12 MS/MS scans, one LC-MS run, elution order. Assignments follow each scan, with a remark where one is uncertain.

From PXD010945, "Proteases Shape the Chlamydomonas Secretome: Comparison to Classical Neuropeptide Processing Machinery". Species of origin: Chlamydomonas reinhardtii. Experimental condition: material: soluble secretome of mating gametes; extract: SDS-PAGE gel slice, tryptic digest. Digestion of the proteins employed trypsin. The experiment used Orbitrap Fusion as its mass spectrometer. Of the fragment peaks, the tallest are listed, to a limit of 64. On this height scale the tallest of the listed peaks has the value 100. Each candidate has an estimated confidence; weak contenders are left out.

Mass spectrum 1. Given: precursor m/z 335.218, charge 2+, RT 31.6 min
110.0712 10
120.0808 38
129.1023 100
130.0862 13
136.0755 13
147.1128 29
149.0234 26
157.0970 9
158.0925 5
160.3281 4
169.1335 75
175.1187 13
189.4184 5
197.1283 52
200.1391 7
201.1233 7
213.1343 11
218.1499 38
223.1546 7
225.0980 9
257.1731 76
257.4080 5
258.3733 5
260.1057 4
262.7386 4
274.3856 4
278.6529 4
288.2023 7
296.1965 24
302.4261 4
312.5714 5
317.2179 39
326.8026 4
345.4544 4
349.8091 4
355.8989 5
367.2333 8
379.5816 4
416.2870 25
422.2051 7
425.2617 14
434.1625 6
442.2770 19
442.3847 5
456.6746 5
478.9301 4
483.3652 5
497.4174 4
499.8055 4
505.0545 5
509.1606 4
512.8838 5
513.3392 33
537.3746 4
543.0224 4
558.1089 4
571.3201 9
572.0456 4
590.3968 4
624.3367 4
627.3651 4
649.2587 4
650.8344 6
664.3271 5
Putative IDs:
1) GVPVVAK 90%
Fragment annotation: 129.1023 [a2], 130.0862 [y1-17], 147.1128 [y1], 157.0970 [b2], 169.1335 [int(VP-28)], 197.1283 [int(VP)], 200.1391 [y2-18], 201.1233 [y2-17], 218.1499 [y2], 257.1731 [y5^2], 296.1965 [int(VPV)], 317.2179 [y3], 367.2333 [int(PVVA)], 416.2870 [y4], 513.3392 [y5]

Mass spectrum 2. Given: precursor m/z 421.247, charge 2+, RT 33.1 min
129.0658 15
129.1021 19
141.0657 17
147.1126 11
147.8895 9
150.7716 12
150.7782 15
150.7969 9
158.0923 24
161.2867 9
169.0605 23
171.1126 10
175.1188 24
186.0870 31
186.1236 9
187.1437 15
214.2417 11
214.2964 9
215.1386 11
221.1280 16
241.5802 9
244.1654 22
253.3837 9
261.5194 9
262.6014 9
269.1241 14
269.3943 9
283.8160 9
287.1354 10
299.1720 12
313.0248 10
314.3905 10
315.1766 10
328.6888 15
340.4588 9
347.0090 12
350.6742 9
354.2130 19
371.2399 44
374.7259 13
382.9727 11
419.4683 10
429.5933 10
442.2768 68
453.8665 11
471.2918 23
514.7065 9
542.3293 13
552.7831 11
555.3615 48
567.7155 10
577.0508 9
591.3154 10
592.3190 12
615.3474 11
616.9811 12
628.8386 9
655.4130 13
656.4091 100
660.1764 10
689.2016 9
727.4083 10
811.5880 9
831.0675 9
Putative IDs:
1) GQTLAPVR 90%
Fragment annotation: 158.0923 [a2], 169.0605 [b2-17], 175.1188 [y1], 186.0870 [b2], 187.1437 [int(TL-28)], 215.1386 [int(TL)], 269.1241 [b3-18], 287.1354 [b3], 354.2130 [y3-17], 371.2399 [y3], 442.2768 [y4], 555.3615 [y5], 656.4091 [y6]

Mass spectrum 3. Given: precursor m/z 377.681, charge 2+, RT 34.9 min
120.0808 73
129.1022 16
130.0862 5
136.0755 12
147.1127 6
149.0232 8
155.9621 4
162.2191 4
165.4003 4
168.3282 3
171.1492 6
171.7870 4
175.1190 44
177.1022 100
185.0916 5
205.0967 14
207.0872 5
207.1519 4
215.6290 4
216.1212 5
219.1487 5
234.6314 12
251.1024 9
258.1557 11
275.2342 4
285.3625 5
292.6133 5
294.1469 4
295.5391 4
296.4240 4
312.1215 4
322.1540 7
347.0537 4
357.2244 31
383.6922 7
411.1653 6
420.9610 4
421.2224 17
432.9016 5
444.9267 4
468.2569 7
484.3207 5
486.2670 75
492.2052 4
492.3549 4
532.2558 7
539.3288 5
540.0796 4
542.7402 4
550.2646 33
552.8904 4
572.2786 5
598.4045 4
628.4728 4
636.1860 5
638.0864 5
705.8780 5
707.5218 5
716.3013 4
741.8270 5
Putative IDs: none found

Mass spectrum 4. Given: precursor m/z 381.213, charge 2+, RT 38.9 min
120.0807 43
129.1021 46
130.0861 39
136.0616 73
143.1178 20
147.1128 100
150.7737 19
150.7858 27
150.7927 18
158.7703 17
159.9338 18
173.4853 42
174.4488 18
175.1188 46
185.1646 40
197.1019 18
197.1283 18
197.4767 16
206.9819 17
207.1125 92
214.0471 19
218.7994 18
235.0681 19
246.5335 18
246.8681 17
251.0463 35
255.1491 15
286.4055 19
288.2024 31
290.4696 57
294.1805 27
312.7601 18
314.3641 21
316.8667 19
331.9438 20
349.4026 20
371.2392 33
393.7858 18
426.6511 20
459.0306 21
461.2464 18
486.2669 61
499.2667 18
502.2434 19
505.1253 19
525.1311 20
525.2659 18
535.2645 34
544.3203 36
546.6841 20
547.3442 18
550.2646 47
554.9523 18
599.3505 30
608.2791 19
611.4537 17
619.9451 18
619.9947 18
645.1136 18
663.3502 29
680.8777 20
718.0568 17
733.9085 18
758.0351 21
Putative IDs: no confident match

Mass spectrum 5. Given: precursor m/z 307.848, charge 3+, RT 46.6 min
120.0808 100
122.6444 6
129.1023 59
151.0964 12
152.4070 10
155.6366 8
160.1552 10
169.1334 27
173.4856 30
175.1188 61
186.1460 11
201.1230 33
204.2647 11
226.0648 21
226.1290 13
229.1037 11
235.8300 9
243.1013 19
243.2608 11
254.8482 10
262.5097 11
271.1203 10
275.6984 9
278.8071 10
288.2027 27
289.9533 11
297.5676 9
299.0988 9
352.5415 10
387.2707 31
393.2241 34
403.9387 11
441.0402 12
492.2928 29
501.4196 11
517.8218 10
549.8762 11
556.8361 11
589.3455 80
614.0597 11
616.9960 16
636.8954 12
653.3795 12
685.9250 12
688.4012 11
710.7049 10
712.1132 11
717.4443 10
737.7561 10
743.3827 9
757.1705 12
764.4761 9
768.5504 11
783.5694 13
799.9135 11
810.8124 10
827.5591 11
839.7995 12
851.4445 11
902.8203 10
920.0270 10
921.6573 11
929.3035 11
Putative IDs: not identified

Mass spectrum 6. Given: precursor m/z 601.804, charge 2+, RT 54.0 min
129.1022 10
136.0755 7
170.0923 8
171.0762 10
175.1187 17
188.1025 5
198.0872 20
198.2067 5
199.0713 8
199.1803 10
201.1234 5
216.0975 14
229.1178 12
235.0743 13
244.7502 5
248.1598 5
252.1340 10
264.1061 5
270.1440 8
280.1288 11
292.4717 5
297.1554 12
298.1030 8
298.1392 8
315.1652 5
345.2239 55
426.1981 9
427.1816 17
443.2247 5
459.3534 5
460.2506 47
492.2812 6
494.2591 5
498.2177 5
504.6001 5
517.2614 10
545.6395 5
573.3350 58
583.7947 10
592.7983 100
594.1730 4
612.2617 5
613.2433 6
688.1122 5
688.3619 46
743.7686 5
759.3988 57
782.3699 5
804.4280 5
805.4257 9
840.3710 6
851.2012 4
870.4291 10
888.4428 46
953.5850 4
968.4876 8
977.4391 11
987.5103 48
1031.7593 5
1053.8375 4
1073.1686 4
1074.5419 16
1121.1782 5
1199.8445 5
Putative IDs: unassigned

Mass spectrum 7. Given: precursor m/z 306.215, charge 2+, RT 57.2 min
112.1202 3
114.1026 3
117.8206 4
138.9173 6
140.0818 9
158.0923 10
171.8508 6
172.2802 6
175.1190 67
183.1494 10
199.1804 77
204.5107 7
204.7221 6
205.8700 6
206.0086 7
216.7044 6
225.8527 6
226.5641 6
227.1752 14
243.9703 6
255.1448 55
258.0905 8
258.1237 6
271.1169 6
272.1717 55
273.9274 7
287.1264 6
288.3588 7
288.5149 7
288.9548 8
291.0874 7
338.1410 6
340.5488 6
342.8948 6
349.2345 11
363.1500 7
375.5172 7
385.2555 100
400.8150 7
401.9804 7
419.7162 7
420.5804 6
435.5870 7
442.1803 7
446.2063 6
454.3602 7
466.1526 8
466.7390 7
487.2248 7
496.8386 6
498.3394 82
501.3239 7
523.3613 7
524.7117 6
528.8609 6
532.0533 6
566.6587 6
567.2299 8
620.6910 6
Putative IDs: no confident match

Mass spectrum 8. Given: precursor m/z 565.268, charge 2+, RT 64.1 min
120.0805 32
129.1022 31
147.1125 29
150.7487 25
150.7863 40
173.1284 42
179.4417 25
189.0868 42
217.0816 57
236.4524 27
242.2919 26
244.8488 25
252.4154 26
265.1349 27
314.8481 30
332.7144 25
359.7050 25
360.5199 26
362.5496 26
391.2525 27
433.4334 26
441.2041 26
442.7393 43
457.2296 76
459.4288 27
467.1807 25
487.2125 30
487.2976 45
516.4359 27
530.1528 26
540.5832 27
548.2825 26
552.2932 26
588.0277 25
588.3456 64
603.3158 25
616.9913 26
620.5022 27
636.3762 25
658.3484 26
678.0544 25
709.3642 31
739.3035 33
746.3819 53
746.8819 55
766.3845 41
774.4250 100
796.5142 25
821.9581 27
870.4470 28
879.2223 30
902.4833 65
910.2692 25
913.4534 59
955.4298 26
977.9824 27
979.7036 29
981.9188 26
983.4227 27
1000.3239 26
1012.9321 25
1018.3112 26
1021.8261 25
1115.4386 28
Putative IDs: no reliable match

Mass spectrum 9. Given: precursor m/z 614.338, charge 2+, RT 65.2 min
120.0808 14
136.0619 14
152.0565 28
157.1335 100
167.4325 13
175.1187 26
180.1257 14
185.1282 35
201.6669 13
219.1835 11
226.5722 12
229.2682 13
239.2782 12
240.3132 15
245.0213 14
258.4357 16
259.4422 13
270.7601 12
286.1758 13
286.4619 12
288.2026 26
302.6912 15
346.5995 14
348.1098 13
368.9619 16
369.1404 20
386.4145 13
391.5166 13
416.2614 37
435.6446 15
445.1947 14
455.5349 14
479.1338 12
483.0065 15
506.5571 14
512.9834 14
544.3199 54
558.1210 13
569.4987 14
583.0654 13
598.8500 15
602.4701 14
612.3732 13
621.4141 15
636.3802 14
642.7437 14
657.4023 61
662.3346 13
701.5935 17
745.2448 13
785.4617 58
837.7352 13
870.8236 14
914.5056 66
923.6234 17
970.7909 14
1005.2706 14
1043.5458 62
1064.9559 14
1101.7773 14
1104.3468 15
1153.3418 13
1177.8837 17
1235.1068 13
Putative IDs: not identified

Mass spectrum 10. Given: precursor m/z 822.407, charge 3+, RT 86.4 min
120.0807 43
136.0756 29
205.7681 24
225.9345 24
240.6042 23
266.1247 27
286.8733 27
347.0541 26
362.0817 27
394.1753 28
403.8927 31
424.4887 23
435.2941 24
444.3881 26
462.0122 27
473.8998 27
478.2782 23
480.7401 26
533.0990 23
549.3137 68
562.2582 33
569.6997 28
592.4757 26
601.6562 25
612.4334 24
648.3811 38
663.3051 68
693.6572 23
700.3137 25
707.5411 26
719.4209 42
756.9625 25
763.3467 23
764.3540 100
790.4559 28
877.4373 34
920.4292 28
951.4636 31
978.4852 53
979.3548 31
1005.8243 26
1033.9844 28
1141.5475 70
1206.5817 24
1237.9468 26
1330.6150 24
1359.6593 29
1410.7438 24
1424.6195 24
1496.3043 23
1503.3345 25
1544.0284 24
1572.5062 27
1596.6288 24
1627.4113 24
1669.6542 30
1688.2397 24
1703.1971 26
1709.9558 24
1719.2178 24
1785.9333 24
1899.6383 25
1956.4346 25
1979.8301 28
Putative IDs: no confident match

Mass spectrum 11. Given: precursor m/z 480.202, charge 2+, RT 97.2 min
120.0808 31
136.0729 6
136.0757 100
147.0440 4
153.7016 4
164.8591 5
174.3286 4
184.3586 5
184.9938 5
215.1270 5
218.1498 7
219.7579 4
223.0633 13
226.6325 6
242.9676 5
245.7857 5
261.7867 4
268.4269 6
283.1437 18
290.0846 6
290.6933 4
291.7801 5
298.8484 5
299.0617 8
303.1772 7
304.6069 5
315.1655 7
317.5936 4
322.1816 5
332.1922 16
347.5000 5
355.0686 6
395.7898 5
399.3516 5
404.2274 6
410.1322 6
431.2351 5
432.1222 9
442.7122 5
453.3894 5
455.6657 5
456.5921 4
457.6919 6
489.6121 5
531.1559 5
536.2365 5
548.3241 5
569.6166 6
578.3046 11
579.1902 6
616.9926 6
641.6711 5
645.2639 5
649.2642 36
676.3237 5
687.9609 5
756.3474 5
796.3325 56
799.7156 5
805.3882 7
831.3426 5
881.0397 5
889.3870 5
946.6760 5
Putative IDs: unassigned

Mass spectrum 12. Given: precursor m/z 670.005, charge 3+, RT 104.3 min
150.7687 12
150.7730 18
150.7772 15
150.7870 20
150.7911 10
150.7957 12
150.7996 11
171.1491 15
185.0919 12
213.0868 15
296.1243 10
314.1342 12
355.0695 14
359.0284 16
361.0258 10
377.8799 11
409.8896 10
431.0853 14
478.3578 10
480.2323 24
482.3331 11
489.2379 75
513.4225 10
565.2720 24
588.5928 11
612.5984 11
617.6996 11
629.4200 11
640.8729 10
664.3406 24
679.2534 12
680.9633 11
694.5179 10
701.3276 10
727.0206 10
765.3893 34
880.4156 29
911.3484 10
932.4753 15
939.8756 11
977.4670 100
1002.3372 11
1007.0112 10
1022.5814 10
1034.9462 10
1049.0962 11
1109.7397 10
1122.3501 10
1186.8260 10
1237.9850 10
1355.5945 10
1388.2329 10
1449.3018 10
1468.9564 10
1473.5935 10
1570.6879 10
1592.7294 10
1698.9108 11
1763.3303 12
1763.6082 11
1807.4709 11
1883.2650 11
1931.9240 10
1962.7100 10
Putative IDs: none found